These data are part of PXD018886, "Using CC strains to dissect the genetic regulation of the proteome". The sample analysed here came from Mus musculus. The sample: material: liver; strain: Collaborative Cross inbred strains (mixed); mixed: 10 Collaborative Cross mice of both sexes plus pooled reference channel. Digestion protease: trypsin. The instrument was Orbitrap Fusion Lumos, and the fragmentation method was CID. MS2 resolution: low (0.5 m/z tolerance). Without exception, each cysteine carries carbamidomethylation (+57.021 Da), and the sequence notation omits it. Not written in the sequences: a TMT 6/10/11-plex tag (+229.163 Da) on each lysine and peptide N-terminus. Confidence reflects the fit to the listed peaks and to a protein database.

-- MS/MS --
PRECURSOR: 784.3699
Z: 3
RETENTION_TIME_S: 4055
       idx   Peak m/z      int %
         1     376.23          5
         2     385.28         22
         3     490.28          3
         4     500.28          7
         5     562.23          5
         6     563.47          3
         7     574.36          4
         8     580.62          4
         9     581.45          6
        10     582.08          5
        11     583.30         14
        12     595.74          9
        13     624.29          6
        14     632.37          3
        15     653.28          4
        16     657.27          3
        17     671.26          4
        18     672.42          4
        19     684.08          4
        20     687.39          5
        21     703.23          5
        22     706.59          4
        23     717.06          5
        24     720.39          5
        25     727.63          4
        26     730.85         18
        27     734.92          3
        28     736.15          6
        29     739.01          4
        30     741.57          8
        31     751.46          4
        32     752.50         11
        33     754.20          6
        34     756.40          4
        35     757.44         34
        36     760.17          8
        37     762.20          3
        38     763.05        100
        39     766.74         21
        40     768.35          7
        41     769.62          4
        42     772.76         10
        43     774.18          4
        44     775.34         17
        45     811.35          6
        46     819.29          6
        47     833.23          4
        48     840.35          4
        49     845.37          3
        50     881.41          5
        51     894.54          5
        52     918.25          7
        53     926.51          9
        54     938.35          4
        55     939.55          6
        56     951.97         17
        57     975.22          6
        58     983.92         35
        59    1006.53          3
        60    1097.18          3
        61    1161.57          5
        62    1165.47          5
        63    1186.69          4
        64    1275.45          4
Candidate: ACFLM(+15.99)AHNGWVM(+15.99)GDDPLR
P(correct): 99%
Formula: C99[13C]4H156N27[15N]O29S3; Mass error: +0.8 ppm; Explained intensity: 25%; Bonds covered: 8 of 17; Taxon: Mus musculus; Residues whose order the peaks leave open: A1-A6, W10-V11, G13-D14, P16-R18
Assignments: {"y_3": 385.28, "y_4": 500.28, "y_10^2": 581.45, "b_8^2": 595.74, "b_9^2": 624.29, "y_6": 672.42, "b_11^2": 766.74, "y_7": 819.29, "b_14^2": 926.51, "b_6": 939.55, "b_15^2": 983.92, "y_10": 1161.57, "y_11": 1275.45}